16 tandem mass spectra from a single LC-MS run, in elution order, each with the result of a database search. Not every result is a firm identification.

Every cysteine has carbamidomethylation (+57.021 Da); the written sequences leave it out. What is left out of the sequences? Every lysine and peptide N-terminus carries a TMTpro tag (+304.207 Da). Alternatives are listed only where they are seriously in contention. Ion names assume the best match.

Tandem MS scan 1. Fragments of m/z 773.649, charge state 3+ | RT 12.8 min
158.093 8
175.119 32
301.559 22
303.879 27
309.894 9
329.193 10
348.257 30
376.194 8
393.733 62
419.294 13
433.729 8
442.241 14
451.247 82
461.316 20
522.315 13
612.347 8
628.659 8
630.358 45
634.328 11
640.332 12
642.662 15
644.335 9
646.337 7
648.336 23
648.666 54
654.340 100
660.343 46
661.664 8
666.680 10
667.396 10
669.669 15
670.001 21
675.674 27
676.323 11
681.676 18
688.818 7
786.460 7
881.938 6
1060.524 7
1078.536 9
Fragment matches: y1-NH3 = 158.09, y1 = 175.12, y7++ = 393.73, y8-H2O++ = 442.24, y8++ = 451.25, b1 = 461.32, y6-H2O = 612.35, y6 = 630.36, b3-H3PO4 = 667.40, y7 = 786.46
Sequence: RHS[+79.9663]S[+79.9663]GS[+79.9663]M[+15.9949]DDRPSISAR (fairly high, 85%); other (very low, 15%)
Precursor neutral mass: 2317.925 Da

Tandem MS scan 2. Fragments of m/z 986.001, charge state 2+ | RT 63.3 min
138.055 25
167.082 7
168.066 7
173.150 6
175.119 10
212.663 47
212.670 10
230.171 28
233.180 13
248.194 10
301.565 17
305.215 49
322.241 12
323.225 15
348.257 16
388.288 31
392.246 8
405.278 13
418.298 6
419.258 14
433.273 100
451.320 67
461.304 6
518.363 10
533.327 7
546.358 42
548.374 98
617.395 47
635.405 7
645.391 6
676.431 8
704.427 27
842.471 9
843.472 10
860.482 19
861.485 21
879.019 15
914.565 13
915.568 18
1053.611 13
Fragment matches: tag ion = 305.22, a1 = 405.28, b1 = 433.27, y1 = 451.32, a2 = 518.36, b2 = 546.36, y2 = 548.37, b3 = 617.40, y3 = 635.41, a4 = 676.43, b4 = 704.43, b6-H3PO4 = 860.48, b6-H3PO4 isotope = 861.49, y6-H3PO4 = 914.57, y6-H3PO4 isotope = 915.57
Sequence: QIASSS[+79.9663]PS[+79.9663]LSPK as its M+1 isotope (low, 40%); QIASS[+79.9663]SPS[+79.9663]LSPK as its M+1 isotope (very low, 25%); QIASSS[+79.9663]PSLS[+79.9663]PK as its M+1 isotope (very low, 10%); QIASS[+79.9663]SPSLS[+79.9663]PK as its M+1 isotope (very low, 5%); other (very low, 20%)
Precursor neutral mass: 1969.987 Da (M+1 peak)

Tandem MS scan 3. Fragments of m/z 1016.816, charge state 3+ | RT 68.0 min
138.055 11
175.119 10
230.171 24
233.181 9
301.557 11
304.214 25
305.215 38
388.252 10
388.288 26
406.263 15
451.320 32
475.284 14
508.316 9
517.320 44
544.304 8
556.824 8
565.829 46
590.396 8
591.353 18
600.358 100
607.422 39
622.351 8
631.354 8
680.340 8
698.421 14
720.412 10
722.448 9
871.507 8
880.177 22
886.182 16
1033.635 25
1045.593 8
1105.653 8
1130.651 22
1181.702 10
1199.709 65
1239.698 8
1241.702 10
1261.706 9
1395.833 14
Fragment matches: y2++ = 304.21, tag ion = 305.22, b1 = 406.26, y1 = 451.32, b2-H3PO4 = 475.28, y6-H2O++ = 508.32, y6++ = 517.32, y2-NH3 = 590.40, y8-H3PO4++ = 600.36, y2 = 607.42, y10-H3PO4++ = 698.42, y3 = 722.45, y6 = 1033.64, y8-H3PO4 = 1199.71, y10-H3PO4 = 1395.83
Sequence: TS[+79.9663]S[+79.9663]KESS[+79.9663]PVPS[+79.9663]PTLDRK (very low, 35%); TS[+79.9663]SKES[+79.9663]S[+79.9663]PVPS[+79.9663]PTLDRK (very low, 30%); TSS[+79.9663]KES[+79.9663]S[+79.9663]PVPS[+79.9663]PTLDRK (very low, 15%); other (very low, 20%)
Precursor neutral mass: 3047.426 Da

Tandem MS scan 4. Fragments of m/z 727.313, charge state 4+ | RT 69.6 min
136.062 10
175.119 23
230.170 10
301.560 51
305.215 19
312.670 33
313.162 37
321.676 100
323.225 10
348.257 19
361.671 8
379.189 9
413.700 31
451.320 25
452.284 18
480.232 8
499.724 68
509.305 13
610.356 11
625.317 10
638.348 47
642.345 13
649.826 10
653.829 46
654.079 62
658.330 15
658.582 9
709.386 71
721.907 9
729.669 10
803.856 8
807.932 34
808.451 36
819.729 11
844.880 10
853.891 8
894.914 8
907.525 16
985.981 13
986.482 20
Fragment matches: y1 = 175.12, tag ion = 305.22, y5-H3PO4++ = 321.68, y6-H3PO4++ = 379.19, b1 = 452.28, b2 = 509.31, b9++ = 610.36, b3 = 638.35, y5-H3PO4 = 642.35, b4 = 709.39, b12-H3PO4++ = 721.91, b14-H3PO4++ = 807.93, b5 = 808.45, b6 = 907.53
Sequence: FGEAVVVGRPGS[+79.9663]GDGDS[+79.9663]DQS[+79.9663]RNR (fairly high, 90%)
Precursor neutral mass: 2905.223 Da

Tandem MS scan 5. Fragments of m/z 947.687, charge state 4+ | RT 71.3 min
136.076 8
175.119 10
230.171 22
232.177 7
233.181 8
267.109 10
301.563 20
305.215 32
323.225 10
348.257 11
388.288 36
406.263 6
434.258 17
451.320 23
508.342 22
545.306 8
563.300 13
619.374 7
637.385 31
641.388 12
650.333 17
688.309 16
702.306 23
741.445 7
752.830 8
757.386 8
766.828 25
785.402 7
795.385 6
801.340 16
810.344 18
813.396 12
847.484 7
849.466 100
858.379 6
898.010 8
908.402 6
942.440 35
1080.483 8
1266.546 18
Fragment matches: imm Y = 136.08, EH internal = 267.11, tag ion = 305.22, a1 = 406.26, b1 = 434.26, y1 = 451.32, y2 = 508.34, b2 = 563.30, y3-H2O = 619.37, y3 = 637.39, y6++ = 641.39, b3 = 650.33, y8++ = 741.45, a4 = 785.40, b4-H2O = 795.39, b4 = 813.40, y5 = 849.47, b5 = 942.44
Sequence: EESYES[+79.9663]SGEHES[+79.9663]LTM[+15.9949]ESLKPDEGK as its M+1 isotope (very low, 15%); EESYES[+79.9663]S[+79.9663]GEHESLTM[+15.9949]ESLKPDEGK as its M+1 isotope (very low, 15%); EESYESS[+79.9663]GEHES[+79.9663]LTM[+15.9949]ESLKPDEGK as its M+1 isotope (very low, 15%); EESYES[+79.9663]SGEHESLT[+79.9663]M[+15.9949]ESLKPDEGK as its M+1 isotope (very low, 10%); other (low, 45%)
Precursor neutral mass: 3786.719 Da (M+1 peak)

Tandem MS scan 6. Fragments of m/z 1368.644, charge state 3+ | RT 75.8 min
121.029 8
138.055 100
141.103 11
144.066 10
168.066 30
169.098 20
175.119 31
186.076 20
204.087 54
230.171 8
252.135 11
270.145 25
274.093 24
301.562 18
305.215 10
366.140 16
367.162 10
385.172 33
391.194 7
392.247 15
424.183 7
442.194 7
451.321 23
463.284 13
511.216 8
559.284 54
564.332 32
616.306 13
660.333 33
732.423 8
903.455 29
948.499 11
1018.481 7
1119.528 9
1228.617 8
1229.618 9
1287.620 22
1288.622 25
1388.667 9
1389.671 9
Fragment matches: y1 = 175.12, ATP-H2O internal = 252.14, ATP internal = 270.15, tag ion = 305.22, PATD internal = 385.17, y3 = 391.19, b1 = 392.25, PATDG internal = 442.19, b2 = 463.28, y5 = 559.28, b3 = 564.33, y6 = 660.33, b5 = 732.42, y9 = 903.46, b7 = 948.50, y10 = 1018.48, y11 = 1119.53, y13 = 1287.62, y13 isotope = 1288.62, y14 = 1388.67, y14 isotope = 1389.67
Sequence: SATPATDGSAT[+79.9663]PATDGSVTPATDGSITPATDGSVTPATDR as its M+2 isotope (very low, 35%); SATPATDGSATPATDGSVT[+79.9663]PATDGSITPATDGSVTPATDR as its M+2 isotope (very low, 15%); SATPATDGS[+79.9663]ATPATDGSVTPATDGSITPATDGSVTPATDR as its M+2 isotope (very low, 10%); SATPATDGSATPATDGSVTPATDGS[+79.9663]ITPATDGSVTPATDR as its M+2 isotope (very low, 5%); other (very low, 35%)
Precursor neutral mass: 4102.910 Da (M+2 peak)

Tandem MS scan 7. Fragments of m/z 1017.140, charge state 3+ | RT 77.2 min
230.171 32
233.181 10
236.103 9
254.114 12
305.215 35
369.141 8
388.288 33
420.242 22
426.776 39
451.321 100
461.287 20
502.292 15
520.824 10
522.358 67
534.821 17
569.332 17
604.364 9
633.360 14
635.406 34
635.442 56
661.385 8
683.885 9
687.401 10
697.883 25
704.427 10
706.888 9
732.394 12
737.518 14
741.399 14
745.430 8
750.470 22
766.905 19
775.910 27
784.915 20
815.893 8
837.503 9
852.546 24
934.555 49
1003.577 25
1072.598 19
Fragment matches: tag ion = 305.22, b2++ = 426.78, y1 = 451.32, b3-H3PO4++ = 461.29, y7-H3PO4++ = 502.29, y2 = 522.36, b4-H3PO4++ = 534.82, y3 = 635.44, b7-H3PO4++ = 706.89, b1 = 737.52, y4 = 750.47, y5 = 837.50, b2 = 852.55, y6 = 934.56, y7-H3PO4 = 1003.58
Sequence: KDS[+79.9663]FSQESS[+79.9663]PSS[+79.9663]PSDLAK (low, 55%); KDS[+79.9663]FSQESSPS[+79.9663]S[+79.9663]PSDLAK (very low, 20%); KDS[+79.9663]FSQES[+79.9663]SPSS[+79.9663]PSDLAK (very low, 15%)
Precursor neutral mass: 3048.398 Da

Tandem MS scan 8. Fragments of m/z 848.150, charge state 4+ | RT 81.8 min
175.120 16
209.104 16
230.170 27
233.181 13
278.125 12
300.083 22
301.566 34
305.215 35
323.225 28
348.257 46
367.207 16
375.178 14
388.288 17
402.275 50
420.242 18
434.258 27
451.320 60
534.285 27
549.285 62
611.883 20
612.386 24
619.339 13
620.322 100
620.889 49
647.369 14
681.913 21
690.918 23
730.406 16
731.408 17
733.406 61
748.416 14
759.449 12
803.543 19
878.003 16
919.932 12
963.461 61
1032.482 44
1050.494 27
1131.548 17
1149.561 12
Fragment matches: HA internal = 209.10, tag ion = 305.22, y4++ = 402.28, b1 = 434.26, y1 = 451.32, b2 = 549.29, b3 = 620.32, y9-H3PO4++ = 620.89, b4 = 733.41, y4 = 803.54, b6 = 963.46, b7-H2O = 1032.48, b7 = 1050.49, b8-H2O = 1131.55, b8 = 1149.56
Sequence: EDALDDSVSSSS[+79.9663]VHAS[+79.9663]PLASS[+79.9663]PVRK (very low, 20%); EDALDDSVSS[+79.9663]SSVHAS[+79.9663]PLASS[+79.9663]PVRK (very low, 15%); EDALDDSVSSS[+79.9663]SVHAS[+79.9663]PLASS[+79.9663]PVRK (very low, 15%); EDALDDSVS[+79.9663]SSSVHAS[+79.9663]PLASS[+79.9663]PVRK (very low, 5%); other (low, 45%)
Precursor neutral mass: 3388.571 Da

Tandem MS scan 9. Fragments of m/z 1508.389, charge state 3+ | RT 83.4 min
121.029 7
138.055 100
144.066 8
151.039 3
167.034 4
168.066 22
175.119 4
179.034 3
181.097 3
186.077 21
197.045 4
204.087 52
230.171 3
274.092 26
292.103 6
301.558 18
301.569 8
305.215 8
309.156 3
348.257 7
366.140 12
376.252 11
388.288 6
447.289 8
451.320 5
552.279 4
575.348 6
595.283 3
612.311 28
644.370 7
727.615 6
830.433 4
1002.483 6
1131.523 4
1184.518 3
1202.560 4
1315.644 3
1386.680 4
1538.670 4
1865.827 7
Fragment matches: y1 = 175.12, y3++ = 181.10, tag ion = 305.22, PPGG internal = 309.16, a1 = 348.26, b1 = 376.25, b2 = 447.29, b3 = 575.35, y6-NH3 = 595.28, y6 = 612.31, b4-H3PO4 = 644.37, b6-H3PO4 = 830.43, b8-H3PO4 = 1002.48, b9-H3PO4 = 1131.52, y12 = 1184.52, b10-H3PO4 = 1202.56, b11-H3PO4 = 1315.64, b12-H3PO4 = 1386.68, y16 = 1538.67, y19 = 1865.83
Sequence: AAQS[+79.9663]GEGDEALAPTQTLAEKPTEGPEAGGAEEEPPGGER as its M+1 isotope (fairly high, 90%)
Precursor neutral mass: 4522.145 Da (M+1 peak)

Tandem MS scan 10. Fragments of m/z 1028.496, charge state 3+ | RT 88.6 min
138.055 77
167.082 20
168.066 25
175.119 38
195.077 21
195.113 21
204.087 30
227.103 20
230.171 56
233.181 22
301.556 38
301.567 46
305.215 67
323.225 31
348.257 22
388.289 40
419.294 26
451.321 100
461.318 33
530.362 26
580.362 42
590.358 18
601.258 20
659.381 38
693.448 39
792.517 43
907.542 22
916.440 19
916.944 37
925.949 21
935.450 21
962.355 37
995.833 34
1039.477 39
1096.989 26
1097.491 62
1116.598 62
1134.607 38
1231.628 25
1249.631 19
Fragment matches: tag ion = 305.22, y1 = 451.32, b1 = 461.32, y2 = 580.36, b2 = 590.36, b3-H3PO4 = 659.38, y3 = 693.45, y4 = 792.52, y5 = 907.54, b14-H3PO4++ = 916.44, b14-H3PO4++ isotope = 916.94, y13-H2O++ = 925.95, b16-H3PO4++ = 1039.48, b17-H3PO4++ = 1096.99, b17-H3PO4++ isotope = 1097.49, b8-H3PO4 = 1116.60, b9-H3PO4 = 1231.63
Sequence: RES[+79.9663]VVSGDDRAEEDMDDVLEK as its M+1 isotope (low, 50%); RESVVS[+79.9663]GDDRAEEDMDDVLEK as its M+1 isotope (low, 45%)
Precursor neutral mass: 3082.466 Da (M+1 peak)

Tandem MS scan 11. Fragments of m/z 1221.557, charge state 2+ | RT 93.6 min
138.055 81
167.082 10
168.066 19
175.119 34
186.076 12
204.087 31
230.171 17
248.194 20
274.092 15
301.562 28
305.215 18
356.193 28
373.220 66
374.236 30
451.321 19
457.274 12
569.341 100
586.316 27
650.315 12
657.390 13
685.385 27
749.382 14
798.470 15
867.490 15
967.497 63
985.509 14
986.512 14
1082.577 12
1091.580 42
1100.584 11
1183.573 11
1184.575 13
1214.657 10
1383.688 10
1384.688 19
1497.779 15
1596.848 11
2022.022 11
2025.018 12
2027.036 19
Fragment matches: y1 = 175.12, tag ion = 305.22, y3-NH3 = 356.19, y3 = 373.22, y5 = 569.34, b3-H3PO4 = 650.32, b4-H3PO4 = 749.38, y11-H3PO4 = 967.50, y13-H3PO4 = 1183.57, y13-H3PO4 isotope = 1184.58, y15-H3PO4 = 1383.69, y15-H3PO4 isotope = 1384.69
Sequence: S[+79.9663]M[+15.9949]EVLSITDAGSGGS[+79.9663]PVPTR as its M+1 isotope (medium, 75%); S[+79.9663]M[+15.9949]EVLSITDAGS[+79.9663]GGSPVPTR as its M+1 isotope (very low, 10%); S[+79.9663]M[+15.9949]EVLSIT[+79.9663]DAGSGGSPVPTR as its M+1 isotope (very low, 5%)
Precursor neutral mass: 2441.099 Da (M+1 peak)

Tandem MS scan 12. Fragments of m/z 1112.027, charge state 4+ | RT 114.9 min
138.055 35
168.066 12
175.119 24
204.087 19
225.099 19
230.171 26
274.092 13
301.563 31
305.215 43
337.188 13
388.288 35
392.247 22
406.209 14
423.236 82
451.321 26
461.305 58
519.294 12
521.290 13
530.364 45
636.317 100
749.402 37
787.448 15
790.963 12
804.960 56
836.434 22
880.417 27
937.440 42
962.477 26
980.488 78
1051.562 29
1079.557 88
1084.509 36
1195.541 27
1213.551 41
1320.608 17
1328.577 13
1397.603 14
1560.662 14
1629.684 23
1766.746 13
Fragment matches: y1 = 175.12, HS internal = 225.10, tag ion = 305.22, PPAA internal = 337.19, b1 = 392.25, y3-NH3 = 406.21, y3 = 423.24, b2 = 521.29, PK internal = 530.36, b3 = 636.32, b4 = 749.40, b10++ = 804.96, b5 = 836.43, y8 = 880.42, y9 = 937.44, b7-H2O = 962.48, b7 = 980.49, a8 = 1051.56, b8 = 1079.56, y10 = 1084.51, y11-H2O = 1195.54, y11 = 1213.55, y12 = 1328.58, y13-H3PO4 = 1397.60, y14-H3PO4 = 1560.66
Sequence: SEDLSSGVPKPPAASILHS[+79.9663]HSYS[+79.9663]DEFGPSGTDFTR as its M+1 isotope (low, 40%); SEDLSSGVPKPPAAS[+79.9663]ILHSHSYS[+79.9663]DEFGPSGTDFTR as its M+1 isotope (very low, 30%); SEDLSSGVPKPPAASILHSHS[+79.9663]YS[+79.9663]DEFGPSGTDFTR as its M+1 isotope (very low, 25%)
Precursor neutral mass: 4444.079 Da (M+1 peak)

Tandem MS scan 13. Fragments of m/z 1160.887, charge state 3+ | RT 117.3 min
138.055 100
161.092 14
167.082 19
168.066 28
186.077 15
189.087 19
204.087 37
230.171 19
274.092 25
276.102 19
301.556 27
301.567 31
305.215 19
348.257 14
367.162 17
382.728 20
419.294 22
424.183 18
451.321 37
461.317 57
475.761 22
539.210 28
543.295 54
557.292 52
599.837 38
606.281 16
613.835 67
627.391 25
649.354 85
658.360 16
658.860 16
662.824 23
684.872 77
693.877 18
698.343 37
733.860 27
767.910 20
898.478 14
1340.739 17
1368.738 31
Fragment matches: TS-CO internal = 161.09, TS internal = 189.09, QM[+15.9949] internal = 276.10, tag ion = 305.22, PGPD internal = 367.16, b4-H3PO4++ = 382.73, PGPDG internal = 424.18, b1 = 461.32, b6-H3PO4++ = 475.76, PGPDGD internal = 539.21, b7-H3PO4++ = 557.29, b7++ = 606.28, b8-H3PO4++ = 613.84, b3-H3PO4 = 627.39, b9-H3PO4++ = 649.35, b8++ = 662.82, b10-H3PO4++ = 684.87, b9++ = 698.34, b10++ = 733.86, b10-H3PO4 = 1368.74
Sequence: RPS[+79.9663]HEGYLAAPSLEGPGPDGDGQM[+15.9949]QLVTSL as its M+1 isotope (low, 60%); other (low, 40%)
Precursor neutral mass: 3479.639 Da (M+1 peak)

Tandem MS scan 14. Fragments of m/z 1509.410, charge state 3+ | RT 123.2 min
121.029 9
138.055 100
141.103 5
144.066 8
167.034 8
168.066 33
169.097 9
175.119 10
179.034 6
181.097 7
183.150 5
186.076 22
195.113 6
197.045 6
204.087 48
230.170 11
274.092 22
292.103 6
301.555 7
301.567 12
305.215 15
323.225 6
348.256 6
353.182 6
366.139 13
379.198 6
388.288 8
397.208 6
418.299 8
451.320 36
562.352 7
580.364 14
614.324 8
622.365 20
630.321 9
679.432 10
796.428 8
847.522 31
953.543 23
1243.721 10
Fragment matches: none
Sequence: not identified
Precursor neutral mass: 4525.208 Da

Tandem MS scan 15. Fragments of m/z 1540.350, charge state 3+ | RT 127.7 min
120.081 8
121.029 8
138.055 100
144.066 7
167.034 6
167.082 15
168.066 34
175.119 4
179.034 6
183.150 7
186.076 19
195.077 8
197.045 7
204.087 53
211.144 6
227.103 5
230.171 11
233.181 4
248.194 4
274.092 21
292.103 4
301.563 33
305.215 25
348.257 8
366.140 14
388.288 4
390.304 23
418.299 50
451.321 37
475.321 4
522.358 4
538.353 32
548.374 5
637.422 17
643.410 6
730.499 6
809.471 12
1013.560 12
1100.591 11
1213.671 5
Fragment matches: imm F = 120.08, tag ion = 305.22, a1 = 390.30, b1 = 418.30, y1 = 451.32, y2 = 538.35, y3 = 637.42, b3 = 643.41, y5 = 809.47, y7 = 1013.56, y8 = 1100.59, y9 = 1213.67
Sequence: LPQS[+79.9663]GSQSSM[+15.9949]IPS[+79.9663]PPEDDEEEDNDEPLLSGFGDVSK as its M+2 isotope (very low, 20%); LPQSGS[+79.9663]QSSM[+15.9949]IPS[+79.9663]PPEDDEEEDNDEPLLSGFGDVSK as its M+2 isotope (very low, 20%); LPQSGSQS[+79.9663]SM[+15.9949]IPS[+79.9663]PPEDDEEEDNDEPLLSGFGDVSK as its M+2 isotope (very low, 15%); LPQSGSQSS[+79.9663]M[+15.9949]IPS[+79.9663]PPEDDEEEDNDEPLLSGFGDVSK as its M+2 isotope (very low, 10%); other (very low, 35%)
Precursor neutral mass: 4618.028 Da (M+2 peak)

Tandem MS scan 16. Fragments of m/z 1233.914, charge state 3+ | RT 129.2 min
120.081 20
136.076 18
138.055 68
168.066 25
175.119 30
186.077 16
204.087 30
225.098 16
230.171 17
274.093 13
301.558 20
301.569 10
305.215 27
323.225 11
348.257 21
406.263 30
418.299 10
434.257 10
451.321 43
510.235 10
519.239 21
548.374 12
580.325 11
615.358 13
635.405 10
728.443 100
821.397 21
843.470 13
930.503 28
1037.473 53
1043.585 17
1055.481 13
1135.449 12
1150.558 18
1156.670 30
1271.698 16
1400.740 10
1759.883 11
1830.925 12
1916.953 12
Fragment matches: imm F = 120.08, imm Y = 136.08, y1 = 175.12, HS internal = 225.10, tag ion = 305.22, b1 = 406.26, b3 = 580.33, y5 = 615.36, y6 = 728.44, b6-H3PO4 = 821.40, y7 = 843.47, y8 = 930.50, b8-H3PO4 = 1037.47, y9 = 1043.59, b8 = 1135.45, b9-H3PO4 = 1150.56, y10 = 1156.67, y11 = 1271.70, y12 = 1400.74, y17 = 1916.95
Sequence: TSSGS[+79.9663]DTDIYSFHSATEQEDLLSDIQQAIR as its M+1 isotope (medium, 75%); TSSGSDT[+79.9663]DIYSFHSATEQEDLLSDIQQAIR as its M+1 isotope (very low, 20%)
Precursor neutral mass: 3698.720 Da (M+1 peak)

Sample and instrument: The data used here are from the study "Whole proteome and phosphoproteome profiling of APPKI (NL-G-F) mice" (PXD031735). The sample comes from Mus musculus. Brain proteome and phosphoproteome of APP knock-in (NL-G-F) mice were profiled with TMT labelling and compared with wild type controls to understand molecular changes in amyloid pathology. Experimental condition: material: brain. Digestion protease: trypsin. The instrument in this experiment was Q Exactive HF; ions were fragmented by HCD.